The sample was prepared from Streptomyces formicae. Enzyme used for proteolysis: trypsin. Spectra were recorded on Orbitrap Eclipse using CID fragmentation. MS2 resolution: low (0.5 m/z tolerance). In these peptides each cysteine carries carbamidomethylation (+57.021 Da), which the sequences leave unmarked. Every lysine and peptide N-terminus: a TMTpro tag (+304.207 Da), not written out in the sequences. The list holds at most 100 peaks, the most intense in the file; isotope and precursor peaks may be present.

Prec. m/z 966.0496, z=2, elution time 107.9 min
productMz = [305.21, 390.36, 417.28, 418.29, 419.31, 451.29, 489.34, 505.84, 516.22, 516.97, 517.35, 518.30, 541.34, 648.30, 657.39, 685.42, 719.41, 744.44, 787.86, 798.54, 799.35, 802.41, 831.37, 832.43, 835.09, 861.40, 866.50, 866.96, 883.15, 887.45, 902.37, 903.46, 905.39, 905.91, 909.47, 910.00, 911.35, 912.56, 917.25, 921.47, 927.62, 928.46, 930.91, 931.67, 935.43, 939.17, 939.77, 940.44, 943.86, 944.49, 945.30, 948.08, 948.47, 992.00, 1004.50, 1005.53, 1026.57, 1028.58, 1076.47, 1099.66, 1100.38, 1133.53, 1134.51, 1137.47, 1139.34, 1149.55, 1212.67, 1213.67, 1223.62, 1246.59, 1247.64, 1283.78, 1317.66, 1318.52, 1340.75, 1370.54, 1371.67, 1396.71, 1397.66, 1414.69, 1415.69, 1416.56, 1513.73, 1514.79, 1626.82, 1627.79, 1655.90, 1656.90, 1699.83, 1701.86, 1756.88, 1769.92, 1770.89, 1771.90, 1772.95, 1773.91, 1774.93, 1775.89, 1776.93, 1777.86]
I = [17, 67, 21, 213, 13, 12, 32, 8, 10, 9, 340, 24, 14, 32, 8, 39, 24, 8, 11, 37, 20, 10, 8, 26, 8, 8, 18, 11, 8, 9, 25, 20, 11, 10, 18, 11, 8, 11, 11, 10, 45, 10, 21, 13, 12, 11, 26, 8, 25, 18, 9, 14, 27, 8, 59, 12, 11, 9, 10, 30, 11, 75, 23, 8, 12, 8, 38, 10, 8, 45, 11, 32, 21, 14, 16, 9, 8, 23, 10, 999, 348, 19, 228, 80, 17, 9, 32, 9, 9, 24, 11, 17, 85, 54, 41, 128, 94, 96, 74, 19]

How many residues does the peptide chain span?
The peptide has 15 residues.

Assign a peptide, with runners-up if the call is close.
LVPAIETALAGWETR
How sure: near certain, 99%

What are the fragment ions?
648.30 is y5; 719.41 is y6; 832.43 is y7; 1004.50 is y9; 1133.53 is y10; 1246.59 is y11; 1317.66 is y12; 1414.69 is y13; 1513.73 is y14; 418.29 is b1; 517.35 is b2; 685.42 is b4; 798.54 is b5; 927.62 is b6; 1099.66 is b8; 1212.67 is b9; 1283.78 is b10; 1655.90 is b13; 1396.71 is y13-18; 390.36 is a1; 489.34 is a2; 419.31 is b1+i; 518.30 is b2+i; 799.35 is b5+i; 928.46 is b6+i; 1005.53 is y9+i; 1134.51 is y10+i; 1213.67 is b9+i; 1247.64 is y11+i; 1318.52 is y12+i; 1415.69 is y13+i; 1514.79 is y14+i; 1656.90 is b13+i

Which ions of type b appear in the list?
b1, b2, b4, b5, b6, b8, b9, b10 and b13.

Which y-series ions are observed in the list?
y5, y6, y7, y9, y10, y11, y12, y13 and y14.

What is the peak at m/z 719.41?
What appears at m/z 719.41 is y6, namely the last 6 residues (AGWETR), charge 1+.